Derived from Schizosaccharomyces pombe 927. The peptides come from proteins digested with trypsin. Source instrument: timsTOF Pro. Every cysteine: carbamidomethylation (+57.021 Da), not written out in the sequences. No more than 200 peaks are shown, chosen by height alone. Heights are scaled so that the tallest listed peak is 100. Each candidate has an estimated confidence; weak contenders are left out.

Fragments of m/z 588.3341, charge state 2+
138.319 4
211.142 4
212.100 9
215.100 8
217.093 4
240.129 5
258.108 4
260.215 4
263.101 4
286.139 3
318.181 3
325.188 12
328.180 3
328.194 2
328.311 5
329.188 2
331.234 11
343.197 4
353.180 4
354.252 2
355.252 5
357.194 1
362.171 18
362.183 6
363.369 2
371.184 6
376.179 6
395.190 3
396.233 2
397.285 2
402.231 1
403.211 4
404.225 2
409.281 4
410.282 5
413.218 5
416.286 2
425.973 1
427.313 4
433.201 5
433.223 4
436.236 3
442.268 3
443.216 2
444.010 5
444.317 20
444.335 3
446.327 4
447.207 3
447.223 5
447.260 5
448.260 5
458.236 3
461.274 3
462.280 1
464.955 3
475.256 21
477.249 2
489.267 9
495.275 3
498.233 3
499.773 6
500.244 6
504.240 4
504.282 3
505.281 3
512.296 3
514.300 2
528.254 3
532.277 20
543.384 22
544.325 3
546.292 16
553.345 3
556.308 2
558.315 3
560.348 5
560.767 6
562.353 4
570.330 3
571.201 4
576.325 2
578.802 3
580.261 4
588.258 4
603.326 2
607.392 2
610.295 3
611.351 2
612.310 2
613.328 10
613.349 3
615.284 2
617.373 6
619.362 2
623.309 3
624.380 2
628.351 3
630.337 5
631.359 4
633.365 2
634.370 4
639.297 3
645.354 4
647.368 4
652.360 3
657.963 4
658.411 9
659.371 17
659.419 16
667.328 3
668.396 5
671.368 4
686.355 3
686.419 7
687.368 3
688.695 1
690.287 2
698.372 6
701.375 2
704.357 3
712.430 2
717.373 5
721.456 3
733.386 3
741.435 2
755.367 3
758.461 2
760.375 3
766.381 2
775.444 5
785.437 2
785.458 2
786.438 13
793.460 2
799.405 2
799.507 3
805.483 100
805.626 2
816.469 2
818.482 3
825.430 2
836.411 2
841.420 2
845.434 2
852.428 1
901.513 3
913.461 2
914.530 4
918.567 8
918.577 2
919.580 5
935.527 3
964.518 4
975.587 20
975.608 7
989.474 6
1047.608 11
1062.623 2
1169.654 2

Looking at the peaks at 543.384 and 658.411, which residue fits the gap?
With a residue mass of 115.027, aspartate (D) matches the gap of 115.027.

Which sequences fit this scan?
1) EAGIFDVLLAK | 0.99

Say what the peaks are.
258.108 → b3
318.181 → internal GIF
331.234 → y3
353.180 → b4-H2O
362.171 → internal FDV
444.317 → y4
475.256 → internal IFDV
500.244 → b5-H2O
543.384 → y5
615.284 → b6-H2O
658.411 → y6
805.483 → y7
845.434 → b8
918.567 → y8
975.587 → y9

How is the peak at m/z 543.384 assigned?
It is y5 at m/z 543.384: the last 5 residues (VLLAK), charge 1+.

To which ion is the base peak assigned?
You are looking at y7 at m/z 805.483, which corresponds to the last 7 residues (FDVLLAK), charge 1+.

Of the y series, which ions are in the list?
y3, y4, y5, y6, y7, y8 and y9.

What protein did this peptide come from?
Probable T-complex protein 1 subunit theta (cct8, P78921), residues 495 to 505.